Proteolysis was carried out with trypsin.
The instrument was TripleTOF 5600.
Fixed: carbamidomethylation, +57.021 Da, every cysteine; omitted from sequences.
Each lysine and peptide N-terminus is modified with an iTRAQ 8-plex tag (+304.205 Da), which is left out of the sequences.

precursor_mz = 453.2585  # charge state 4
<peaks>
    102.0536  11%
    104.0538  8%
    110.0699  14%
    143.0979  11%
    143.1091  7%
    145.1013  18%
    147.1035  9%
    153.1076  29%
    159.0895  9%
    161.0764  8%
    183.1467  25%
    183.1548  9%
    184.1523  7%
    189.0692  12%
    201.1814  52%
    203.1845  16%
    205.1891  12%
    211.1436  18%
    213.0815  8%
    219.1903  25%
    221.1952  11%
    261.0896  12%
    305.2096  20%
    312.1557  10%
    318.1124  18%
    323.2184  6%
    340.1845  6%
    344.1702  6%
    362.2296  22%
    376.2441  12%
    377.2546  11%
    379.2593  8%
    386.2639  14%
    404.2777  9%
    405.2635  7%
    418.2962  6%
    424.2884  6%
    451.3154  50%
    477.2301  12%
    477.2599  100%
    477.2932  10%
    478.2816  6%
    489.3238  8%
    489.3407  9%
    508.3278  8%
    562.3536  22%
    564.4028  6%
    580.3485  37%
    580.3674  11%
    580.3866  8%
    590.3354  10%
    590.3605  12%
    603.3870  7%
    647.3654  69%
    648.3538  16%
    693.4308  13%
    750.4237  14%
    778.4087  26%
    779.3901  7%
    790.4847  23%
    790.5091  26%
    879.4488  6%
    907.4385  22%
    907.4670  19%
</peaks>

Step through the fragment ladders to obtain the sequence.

The precursor m/z of 453.2585 at charge 4+ translates to a neutral mass of 1809.005 Da.

y ladder (C-terminus first), start = water + proton (19.018):
y1 451.3154: +432.2976 = K(+304.21)
y2 580.3674: +129.0520 = E
y4 790.5091: +210.1417 = tentatively L/I + P, order unknown
Intact peptide (MH+) less the final y ion: 1019.50 = an unread stretch

b series, read from the N-terminus, starting from a proton (1.007):
b1 362.2296: +361.2223 = G with the terminal +304.21
b2 477.2599: +115.0303 = D
b3 590.3354: +113.0755 = L/I
b4 647.3654: +57.0300 = G
b5 778.4087: +131.0433 = M
b6 907.4385: +129.0298 = E

Across the two ladders, b 907.4385 to the complement of y 790.5091: 113.07 = L/I

Partial sequence: GDLGMEL<210.1417>EK. I and L are not distinguished.

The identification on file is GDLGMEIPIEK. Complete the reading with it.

- PI: calculated 210.137, observed 210.1417
Peptide mass: 1809.017 Da (calculated).

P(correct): 0.99
Fragment annotation:
- y1, 451.3154
- y2, 580.3674
- y4, 790.5091
- b1, 362.2296
- b2, 477.2599
- b3, 590.3354
- b4, 647.3654
- b5, 778.4087
- b6, 907.4385
- a3, 562.3536
- a6, 879.4488
- int GME, 318.1124
- int EIP, 340.1845
- E immonium, 102.0536
- M immonium, 104.0538
- tag ion, 305.2096